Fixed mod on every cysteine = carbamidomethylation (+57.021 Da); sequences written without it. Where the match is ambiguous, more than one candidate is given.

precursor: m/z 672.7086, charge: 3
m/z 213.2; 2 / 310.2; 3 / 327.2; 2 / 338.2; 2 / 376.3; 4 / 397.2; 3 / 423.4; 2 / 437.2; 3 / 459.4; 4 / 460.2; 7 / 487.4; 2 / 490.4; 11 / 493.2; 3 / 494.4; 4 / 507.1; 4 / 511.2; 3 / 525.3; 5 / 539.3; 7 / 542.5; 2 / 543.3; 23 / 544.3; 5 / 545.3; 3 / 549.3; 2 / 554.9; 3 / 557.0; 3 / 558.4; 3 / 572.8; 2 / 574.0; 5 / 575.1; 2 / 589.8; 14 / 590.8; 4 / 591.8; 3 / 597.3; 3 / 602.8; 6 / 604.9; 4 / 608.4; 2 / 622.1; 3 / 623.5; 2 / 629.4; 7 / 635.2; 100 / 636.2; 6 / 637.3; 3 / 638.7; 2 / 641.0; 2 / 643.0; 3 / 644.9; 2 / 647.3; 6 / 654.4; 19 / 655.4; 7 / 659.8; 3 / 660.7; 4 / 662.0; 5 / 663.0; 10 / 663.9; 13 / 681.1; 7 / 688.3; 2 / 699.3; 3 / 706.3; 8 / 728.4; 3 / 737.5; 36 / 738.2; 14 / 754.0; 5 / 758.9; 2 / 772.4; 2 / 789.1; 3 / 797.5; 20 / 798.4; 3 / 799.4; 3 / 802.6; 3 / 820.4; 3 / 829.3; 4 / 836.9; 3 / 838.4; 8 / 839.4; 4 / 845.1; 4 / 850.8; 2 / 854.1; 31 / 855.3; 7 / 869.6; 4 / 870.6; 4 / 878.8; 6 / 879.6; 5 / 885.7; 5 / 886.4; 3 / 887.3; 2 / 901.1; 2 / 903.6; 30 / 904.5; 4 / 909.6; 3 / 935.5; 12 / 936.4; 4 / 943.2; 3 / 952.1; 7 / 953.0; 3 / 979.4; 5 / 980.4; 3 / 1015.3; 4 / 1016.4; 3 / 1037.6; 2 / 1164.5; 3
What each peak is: 543.3 y5, 979.4 y9, 490.4 y9++, 589.8 y11++ +AK, 797.5 y15++, 854.1 y16++ +I, 903.6 y17++ +V, 635.2 y18+++ +P, 310.2 b3 +IPV, 423.4 b4 +I, 838.4 b8, 909.6 b9 +A, 1037.6 b10 +K, 737.5 b14++, 935.5 b18++, 544.3 y5 iso1, 839.4 b8 iso1, 980.4 y9 iso1
Rank 1: IPVISNVDAKPHSDPSVIK
Confidence in the match: 99%
Elemental formula: C90H150N24O28 | Calculated monoisotopic mass: 2015.1051 Da | Mass error: -0.6 ppm | Bonds covered: 9 of 18 | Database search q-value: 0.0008 | Taxon: Ceratopteris richardii | Stretches of unproven order: S5-D8, P11-D14, P15-I18

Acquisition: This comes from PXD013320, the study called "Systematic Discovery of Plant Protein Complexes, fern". The sample material stems from Ceratopteris richardii. Sample conditions: run type: fraction series; material: frond extract; extract: native extract, size exclusion chromatography. Peptides were generated by digestion with trypsin. Mass spectrometer: Orbitrap Fusion. MS2 resolution: low (0.5 m/z tolerance).